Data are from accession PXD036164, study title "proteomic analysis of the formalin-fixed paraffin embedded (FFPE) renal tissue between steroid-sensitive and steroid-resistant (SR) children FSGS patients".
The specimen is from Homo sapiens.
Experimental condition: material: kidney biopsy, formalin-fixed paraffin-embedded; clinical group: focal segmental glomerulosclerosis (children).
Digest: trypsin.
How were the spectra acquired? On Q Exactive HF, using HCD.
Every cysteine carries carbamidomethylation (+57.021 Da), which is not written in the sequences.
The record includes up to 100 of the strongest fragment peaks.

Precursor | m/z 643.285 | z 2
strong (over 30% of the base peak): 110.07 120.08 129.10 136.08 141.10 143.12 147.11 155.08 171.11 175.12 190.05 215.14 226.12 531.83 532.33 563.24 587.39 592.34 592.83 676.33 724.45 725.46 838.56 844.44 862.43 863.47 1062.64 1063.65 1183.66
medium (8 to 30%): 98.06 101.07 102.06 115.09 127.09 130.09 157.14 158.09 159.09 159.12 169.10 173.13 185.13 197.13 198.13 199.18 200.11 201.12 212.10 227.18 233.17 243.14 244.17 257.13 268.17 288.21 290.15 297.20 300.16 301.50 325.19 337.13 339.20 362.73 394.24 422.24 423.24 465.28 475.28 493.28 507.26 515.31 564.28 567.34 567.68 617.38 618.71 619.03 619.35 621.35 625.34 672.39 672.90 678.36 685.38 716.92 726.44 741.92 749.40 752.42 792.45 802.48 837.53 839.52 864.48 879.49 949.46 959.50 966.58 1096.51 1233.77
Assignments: y1 (175.12), imm(F) (120.08), b1 (190.05), y5 (563.24), y7 (862.43), y6 (676.33), y2 (290.15), y9 (1096.51), y8 (949.46), imm(W) (159.09), y1-NH3 (158.09), b2 (337.13)
What it could be:
* (+42.01)-M(+15.99)FSWLGTDDR | very likely
Formula: C56H80N14O19S; Bond coverage: 7 of 9; Species: Homo sapiens; Neutral mass: 1284.555 Da; Order not shown by the fragments: G6-D8
Likely interfering peptide: APGPGLAQGLPQLHSLVLR (3+, m/z 642.05): b2 (169.10), b3 (226.12), y2 (288.21), b6 (493.28), y5 (587.39), y6 (724.45), b9 (749.40), y9 (1062.64)